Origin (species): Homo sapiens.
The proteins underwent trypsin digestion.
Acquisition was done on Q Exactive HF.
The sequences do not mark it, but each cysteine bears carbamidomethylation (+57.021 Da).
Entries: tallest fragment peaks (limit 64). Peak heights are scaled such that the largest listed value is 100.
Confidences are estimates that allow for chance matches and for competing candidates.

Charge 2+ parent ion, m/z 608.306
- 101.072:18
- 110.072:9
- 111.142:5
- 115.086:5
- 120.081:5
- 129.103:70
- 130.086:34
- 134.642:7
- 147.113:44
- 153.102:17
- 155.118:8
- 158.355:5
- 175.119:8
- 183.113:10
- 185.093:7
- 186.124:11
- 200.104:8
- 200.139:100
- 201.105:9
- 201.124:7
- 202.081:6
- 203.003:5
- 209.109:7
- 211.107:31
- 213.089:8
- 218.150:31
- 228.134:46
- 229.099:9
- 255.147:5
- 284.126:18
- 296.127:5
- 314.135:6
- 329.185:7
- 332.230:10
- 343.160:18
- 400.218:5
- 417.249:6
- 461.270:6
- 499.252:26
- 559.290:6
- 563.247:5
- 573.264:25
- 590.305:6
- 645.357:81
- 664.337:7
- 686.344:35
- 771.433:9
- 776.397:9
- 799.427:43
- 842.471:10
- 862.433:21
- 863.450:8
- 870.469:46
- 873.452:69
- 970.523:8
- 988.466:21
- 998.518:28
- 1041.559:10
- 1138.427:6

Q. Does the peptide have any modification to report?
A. No modifications to list.

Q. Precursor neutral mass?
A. By the relation M = (m/z − 1.00728) × 2, M is 1214.597 Da.

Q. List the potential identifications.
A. NLDPMPSEGKK - 99%

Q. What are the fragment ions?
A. y1-H2O+ (129.103) | y1-NH3+ (130.086) | y1+ (147.113) | PS internal (185.093) | GK internal (186.124) | a2+ (200.139) | PM-CO internal (201.105) | b2-NH3+ (211.107) | DP internal (213.089) | b2+ (228.134) | PM internal (229.099) | PSE-H2O internal (296.127) | PSE internal (314.135) | y3+ (332.230) | b3+ (343.160) | y4+ (461.270) | PSEGK internal (499.252) | y6+ (645.357) | y7+ (776.397) | y8+ (873.452) | y9+ (988.466)

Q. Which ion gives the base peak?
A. For m/z 200.139, the assignment is a2+: the first 2 residues (NL), charge 1+, minus CO.

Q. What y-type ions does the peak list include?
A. y1, y3, y4, y6, y7, y8 and y9.

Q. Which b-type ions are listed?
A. b2 and b3.

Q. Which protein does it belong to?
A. Glucose-6-phosphate exchanger SLC37A4 (SLC37A4, O43826), residues 198 to 208.